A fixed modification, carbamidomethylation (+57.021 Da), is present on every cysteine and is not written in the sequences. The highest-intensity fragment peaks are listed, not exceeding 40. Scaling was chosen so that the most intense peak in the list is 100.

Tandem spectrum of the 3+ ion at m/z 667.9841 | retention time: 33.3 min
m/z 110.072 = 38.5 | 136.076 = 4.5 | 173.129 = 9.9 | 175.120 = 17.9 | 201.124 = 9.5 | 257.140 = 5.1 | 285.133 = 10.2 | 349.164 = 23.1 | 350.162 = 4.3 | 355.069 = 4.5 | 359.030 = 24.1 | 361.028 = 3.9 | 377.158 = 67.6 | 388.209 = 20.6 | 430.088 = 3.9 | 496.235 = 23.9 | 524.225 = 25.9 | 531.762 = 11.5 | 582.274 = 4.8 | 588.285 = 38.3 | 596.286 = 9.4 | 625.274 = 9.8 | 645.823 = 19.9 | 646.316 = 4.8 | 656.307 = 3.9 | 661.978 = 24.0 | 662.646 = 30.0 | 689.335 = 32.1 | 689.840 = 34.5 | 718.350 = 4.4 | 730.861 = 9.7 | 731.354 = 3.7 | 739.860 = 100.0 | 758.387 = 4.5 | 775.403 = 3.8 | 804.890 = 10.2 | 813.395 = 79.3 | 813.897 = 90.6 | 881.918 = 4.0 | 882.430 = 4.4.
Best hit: (-17.03)-QQHFTSVEASESEEVRR (0.99)
Calculated monoisotopic mass: 2000.9188 Da | Backbone bonds with an ion: 9 of 16 | Taxon: Homo sapiens
Fragment matches: y13^2+ at 739.86, y14^2+ M+1 at 813.90, y14^2+ at 813.40, b3 at 377.16, immonium H at 110.07, y15^3+ at 588.29, y12^2+ M+1 at 689.84, y12^2+ at 689.34, b4 at 524.23, precursor-H2O^3+ at 661.98, a4 at 496.24, a3 at 349.16, y6^2+ at 388.21, y11^2+ at 645.82, y1 at 175.12, y9^2+ at 531.76, int HF at 285.13, y14-NH3^2+ at 804.89, b5 at 625.27, y13-H2O^2+ at 730.86, y10^2+ at 596.29, int HF-CO at 257.14, y6-NH3 at 758.39, y15^2+ at 881.92, y6 at 775.40, y13-NH3^2+ at 731.35

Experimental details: The sample originates from Homo sapiens. The spectra were recorded with HCD fragmentation.